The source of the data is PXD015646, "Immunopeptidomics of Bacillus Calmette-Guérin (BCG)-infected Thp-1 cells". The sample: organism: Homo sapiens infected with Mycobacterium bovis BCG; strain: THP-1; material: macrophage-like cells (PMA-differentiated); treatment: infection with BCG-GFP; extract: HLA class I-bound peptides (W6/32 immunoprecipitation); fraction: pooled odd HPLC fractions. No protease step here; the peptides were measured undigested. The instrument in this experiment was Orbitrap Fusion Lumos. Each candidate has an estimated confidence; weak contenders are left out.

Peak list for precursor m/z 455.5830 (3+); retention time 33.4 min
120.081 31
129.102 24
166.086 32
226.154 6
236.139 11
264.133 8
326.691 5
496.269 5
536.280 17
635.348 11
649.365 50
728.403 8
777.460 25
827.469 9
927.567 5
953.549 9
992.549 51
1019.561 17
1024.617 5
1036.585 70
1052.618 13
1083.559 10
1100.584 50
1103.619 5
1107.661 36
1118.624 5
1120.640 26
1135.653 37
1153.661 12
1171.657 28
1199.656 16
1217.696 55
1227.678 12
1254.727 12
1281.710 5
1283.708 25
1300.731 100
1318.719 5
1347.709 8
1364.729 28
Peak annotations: [(166.086, "y1 +F"), (536.280, "y4 +RDV"), (649.365, "y5 +L"), (777.460, "y6 +K"), (992.549, "y8 +SQ"), (1120.640, "y9 +K"), (1217.696, "y10 +P"), (1100.584, "b9"), (1199.656, "b10 +V"), (1103.619, "y9-NH3"), (1036.585, "b9-CH4SO"), (1083.559, "b9-NH3"), (1135.653, "b10-CH4SO"), (1171.657, "a10"), (1364.729, "prec"), (226.154, "internal-PK"), (120.081, "Imm-F")]
Peptide: M[Oxidation]PKSQKLRDVF
Est. probability: 99%
Matched intensity: 60% | Cleavages seen: 8 of 10 | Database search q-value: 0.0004 | Protein match: 1-phosphatidylinositol 4,5-bisphosphate phosphodiesterase beta-2 (PLCB2, Q00722) | Precursor neutral mass: 1363.727 Da | Stretches of unproven order: S4-Q5, R8-D9